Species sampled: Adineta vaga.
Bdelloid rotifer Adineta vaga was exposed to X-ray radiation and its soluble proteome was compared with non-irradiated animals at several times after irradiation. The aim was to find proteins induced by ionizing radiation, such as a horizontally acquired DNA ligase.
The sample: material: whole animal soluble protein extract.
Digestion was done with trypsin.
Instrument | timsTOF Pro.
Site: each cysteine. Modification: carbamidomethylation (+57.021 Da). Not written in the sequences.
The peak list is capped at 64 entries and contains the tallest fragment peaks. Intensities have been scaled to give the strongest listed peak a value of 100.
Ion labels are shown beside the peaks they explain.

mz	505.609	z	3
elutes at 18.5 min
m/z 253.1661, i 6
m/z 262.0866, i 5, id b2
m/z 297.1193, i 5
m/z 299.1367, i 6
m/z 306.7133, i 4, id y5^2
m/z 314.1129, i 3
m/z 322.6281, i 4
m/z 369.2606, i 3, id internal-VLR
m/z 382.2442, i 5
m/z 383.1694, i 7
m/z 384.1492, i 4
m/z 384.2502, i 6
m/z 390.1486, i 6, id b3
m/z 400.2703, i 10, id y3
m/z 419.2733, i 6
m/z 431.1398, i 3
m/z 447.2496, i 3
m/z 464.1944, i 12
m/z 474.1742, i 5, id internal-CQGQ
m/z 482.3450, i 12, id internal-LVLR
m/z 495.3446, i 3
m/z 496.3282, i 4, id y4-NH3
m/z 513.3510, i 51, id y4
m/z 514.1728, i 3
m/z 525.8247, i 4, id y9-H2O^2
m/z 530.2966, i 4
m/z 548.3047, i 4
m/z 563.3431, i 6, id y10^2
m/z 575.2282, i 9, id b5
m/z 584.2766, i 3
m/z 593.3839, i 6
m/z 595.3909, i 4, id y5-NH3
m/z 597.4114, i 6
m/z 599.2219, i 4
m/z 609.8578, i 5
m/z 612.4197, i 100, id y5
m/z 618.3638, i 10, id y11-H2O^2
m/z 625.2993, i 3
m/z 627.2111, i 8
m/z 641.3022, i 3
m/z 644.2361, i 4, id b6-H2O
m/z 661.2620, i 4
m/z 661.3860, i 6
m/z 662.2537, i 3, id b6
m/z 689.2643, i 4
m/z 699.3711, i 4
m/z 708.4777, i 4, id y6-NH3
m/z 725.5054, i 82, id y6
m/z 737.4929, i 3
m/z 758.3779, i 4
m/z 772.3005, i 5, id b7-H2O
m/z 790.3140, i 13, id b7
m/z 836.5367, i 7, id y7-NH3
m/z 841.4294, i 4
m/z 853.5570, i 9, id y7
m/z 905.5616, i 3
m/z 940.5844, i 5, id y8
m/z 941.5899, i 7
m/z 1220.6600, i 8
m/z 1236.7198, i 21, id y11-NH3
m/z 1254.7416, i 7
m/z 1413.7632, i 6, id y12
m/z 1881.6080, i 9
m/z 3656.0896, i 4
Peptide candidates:
  TCQGQSQLVLRPK, 99%
Modifications: only the fixed ones
Formula: C63H111N21O20S
Theoretical neutral mass: 1513.8035 Da
Matched intensity: 68%
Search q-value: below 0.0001
Precursor neutral mass: 1513.805 Da